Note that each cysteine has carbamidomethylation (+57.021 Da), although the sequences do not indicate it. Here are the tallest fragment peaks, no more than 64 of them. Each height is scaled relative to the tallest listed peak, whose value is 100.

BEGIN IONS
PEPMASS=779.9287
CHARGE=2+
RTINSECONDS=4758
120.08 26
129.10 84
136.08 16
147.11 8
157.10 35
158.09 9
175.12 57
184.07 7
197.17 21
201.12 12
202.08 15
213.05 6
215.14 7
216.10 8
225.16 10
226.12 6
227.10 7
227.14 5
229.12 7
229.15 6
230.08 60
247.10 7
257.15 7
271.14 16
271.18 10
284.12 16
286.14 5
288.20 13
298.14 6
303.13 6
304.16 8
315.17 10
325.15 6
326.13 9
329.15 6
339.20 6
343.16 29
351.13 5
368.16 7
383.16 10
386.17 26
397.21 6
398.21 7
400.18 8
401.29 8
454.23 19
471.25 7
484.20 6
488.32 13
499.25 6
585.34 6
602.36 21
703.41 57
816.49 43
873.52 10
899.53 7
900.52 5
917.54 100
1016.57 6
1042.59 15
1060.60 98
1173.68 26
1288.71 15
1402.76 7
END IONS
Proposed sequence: GVNDLE[Methyl]TLTNSLLR
Chance of being right: 90%
Mods: methylation on E6
Elemental formula: C66H115N19O24
Theoretical neutral mass: 1557.8362 Da
Cleavages seen: 12 of 13
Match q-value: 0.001
Source protein: Cytoplasmic filament protein A (cfpA, Q73PF7)
Neutral mass: 1557.843 Da
Order not shown by the fragments: G1-V2
Assignments: 917.54 y8; 1060.60 y9; 129.10 a2; 230.08 internal ND; 703.41 y6; 175.12 y1; 816.49 y7; 157.10 b2; 343.16 internal NDL; 1173.68 y10; 386.17 b4; 602.36 y5; 271.14 b3; 202.08 internal NS; 1042.59 y9-H2O; 1288.71 y11; 288.20 y2; 488.32 y4; 201.12 internal SL; 271.18 y2-NH3; 315.17 internal NSL; 158.09 y1-NH3; 401.29 y3; 216.10 internal TN; 184.07 internal NS-H2O; 215.14 internal TL; 1402.76 y12; 368.16 b4-H2O; 899.53 y8-H2O; 257.15 internal LE[Methyl]; 229.12 internal DL; 585.34 y5-NH3; 499.25 b5; 229.15 internal LE[Methyl]-CO; 329.15 internal VND; 303.13 internal TNS; 900.52 y8-NH3

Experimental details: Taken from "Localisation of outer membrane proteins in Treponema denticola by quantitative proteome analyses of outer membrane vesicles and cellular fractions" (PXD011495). Species sampled: Treponema denticola ATCC 35405. Conditions of this sample: strain: ATCC 35405. The sample was digested using trypsin. Instrument and fragmentation method: Q Exactive, HCD.